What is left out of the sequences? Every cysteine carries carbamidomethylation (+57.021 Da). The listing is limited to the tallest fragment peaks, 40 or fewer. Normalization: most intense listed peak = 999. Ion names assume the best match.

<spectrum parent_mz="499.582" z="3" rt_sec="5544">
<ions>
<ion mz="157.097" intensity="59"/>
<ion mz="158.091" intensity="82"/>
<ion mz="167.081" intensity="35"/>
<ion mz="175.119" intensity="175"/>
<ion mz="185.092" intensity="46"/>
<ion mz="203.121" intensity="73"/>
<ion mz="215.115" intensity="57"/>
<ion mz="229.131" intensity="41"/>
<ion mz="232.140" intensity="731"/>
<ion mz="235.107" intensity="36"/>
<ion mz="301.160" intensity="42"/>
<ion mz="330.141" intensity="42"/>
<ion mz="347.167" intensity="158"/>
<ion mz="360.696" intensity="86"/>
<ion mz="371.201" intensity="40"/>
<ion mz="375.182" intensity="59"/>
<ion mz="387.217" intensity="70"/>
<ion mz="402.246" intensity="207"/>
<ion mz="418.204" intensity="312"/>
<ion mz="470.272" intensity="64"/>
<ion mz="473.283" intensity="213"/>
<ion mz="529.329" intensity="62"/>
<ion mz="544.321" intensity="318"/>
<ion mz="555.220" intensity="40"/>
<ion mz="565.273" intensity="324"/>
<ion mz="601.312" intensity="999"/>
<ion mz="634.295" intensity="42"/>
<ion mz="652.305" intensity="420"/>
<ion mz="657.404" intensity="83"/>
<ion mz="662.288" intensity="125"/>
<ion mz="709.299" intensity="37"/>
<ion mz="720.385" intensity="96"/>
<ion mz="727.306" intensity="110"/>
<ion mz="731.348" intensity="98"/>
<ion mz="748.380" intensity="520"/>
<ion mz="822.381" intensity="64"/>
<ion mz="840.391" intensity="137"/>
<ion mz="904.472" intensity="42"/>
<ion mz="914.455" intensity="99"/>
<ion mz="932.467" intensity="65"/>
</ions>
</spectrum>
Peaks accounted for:
y1+ +R: 175.119
y2+ +G: 232.140
y3+ +D: 347.167
y4+ +A: 418.204
y5+ +F: 565.273
y6+ +S: 652.305
y7++ +P: 375.182
b3+ +MVR: 387.217
b5+ +VD: 601.312
b5++: 301.160
b6+ +F: 748.380
b8+ +PS: 932.467
y1-NH3+: 158.091
y2-NH3+: 215.115
y3-NH3+: 330.141
y6-H2O+: 634.295
b6-NH3+: 731.348
b8-H2O+: 914.455
a2+: 203.121
a6+: 720.385
a8+: 904.472
internal PS-CO: 157.097
internal PS-H2O: 167.081
internal PS: 185.092
internal SF: 235.107
internal RVD: 371.201
internal VRVD: 470.272
Likeliest peptide: MVRVDFPSFADGR, probability 99%
Modified residues: none | Monoisotopic mass: 1495.7242 Da | Backbone bonds with an ion: 9 of 12 | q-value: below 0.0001 | Protein: Oxidoreductase probably involved in sulfite reduction (SPO2636, Q5LQ60) | Residues: 52-64 | Measured neutral mass: 1495.724 Da | Order taken from the database: M1-R3, V4-D5

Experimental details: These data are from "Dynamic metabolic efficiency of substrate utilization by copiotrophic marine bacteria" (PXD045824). Species in the dataset: Alteromonas macleodii and Ruegeria pomeroyi DSS-3. Conditions of this sample: strain: DSS-3; material: cells; medium: glucose + acetate. The digesting enzyme was trypsin. The spectra were recorded on Orbitrap Fusion.